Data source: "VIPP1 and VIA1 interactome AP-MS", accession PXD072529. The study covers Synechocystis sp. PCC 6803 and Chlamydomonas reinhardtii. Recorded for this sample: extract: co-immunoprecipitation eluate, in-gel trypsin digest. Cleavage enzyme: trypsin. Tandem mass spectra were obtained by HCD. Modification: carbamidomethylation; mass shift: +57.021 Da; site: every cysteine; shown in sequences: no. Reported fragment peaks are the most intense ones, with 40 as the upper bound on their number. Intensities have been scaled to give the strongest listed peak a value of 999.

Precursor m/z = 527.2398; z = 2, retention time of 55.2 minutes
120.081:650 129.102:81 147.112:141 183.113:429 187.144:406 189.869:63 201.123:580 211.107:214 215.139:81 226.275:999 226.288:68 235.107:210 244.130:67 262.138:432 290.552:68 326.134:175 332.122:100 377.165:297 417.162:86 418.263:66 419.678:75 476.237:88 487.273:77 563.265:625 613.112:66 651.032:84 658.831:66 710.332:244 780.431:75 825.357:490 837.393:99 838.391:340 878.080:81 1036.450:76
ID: EVDFSVDDK
Reliability: 0.99
Formula: C45H68N10O19
Monoisotopic mass: 1052.4662 Da
Error: -1.1 ppm
Bond coverage: 7 of 8
Neutral mass: 1052.465 Da
Residues whose order the peaks leave open: E1-V2
Assigned peaks:
147.11,y1 +K
262.14,y2 +D
377.17,y3 +D
476.24,y4 +V
563.27,y5 +S
710.33,y6 +F
825.36,y7 +D
129.10,y1-18
244.13,y2-18
211.11,b2-18
326.13,b3-18
201.12,a2
235.11,int(FS)
417.16,int(SVDD)
120.08,immonium F